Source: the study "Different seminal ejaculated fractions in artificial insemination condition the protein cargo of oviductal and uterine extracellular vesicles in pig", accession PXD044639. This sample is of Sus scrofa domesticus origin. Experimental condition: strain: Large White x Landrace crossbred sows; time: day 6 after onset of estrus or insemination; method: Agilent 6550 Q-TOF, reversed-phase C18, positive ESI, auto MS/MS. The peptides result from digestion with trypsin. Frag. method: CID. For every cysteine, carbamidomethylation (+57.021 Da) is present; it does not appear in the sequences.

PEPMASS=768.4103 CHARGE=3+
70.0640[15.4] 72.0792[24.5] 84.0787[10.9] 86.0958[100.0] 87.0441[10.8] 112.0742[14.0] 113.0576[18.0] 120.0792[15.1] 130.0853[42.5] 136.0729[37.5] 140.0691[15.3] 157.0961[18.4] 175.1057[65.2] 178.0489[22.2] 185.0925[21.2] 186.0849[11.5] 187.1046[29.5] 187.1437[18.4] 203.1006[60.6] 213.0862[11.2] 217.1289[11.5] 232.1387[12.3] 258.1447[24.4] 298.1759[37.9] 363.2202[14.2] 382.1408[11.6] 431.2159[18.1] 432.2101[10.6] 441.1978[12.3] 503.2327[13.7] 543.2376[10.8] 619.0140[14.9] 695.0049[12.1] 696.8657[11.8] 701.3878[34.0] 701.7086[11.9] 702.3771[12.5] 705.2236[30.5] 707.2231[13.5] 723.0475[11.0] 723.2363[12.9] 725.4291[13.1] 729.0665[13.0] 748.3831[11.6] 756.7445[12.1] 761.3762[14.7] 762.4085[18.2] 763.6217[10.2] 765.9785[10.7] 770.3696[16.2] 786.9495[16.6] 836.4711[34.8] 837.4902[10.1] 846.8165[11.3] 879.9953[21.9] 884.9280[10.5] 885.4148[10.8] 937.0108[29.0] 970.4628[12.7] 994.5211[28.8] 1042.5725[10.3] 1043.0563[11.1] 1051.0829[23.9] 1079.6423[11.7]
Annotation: y6 = 725.4291, y6^2 = 363.2202, y10 = 1079.6423, y15^2 = 836.4711, y16^2 = 879.9953, y17^2 = 937.0108, y18^2 = 994.5211, y19^2 = 1051.0829, b2 = 203.1006, b4 = 431.2159, y1-NH3 = 130.0853, y19-NH3^2 = 1042.5725, b2-H2O = 185.0925, b3-H2O = 298.1759, a2 = 175.1057, parent-H2O^3 = 762.4085, Imm-V = 72.0792, Imm-L/I = 86.0958, Imm-Y = 136.0729
Call: TTLDNSTTVQYAGLLHQLTVK
Posterior probability: 90%
Elemental formula: C101H167N27O34 | Calculated monoisotopic mass: 2302.2169 Da | Share of listed intensity explained: 48% | Protein match: Dynein light chain roadblock-type 2 (DYNLRB2, A0A8D0JX90) | Residues: 32-52 | Species: Sus scrofa | Precursor neutral mass: 2302.209 Da